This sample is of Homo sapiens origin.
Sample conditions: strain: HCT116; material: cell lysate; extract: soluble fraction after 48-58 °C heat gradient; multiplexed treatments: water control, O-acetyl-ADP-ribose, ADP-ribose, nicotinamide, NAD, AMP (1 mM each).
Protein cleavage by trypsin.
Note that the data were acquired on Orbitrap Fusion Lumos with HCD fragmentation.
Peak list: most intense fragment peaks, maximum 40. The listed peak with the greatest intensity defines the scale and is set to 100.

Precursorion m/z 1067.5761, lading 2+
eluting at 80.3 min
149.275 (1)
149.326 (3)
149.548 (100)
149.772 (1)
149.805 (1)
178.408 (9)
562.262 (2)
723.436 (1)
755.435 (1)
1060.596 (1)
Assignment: [+304.2071]-LNATNIELATVQPGQNF [60%]
Measured neutral mass: 2133.138 Da
What each peak is:
562.26 y(5)
1060.60 b(7)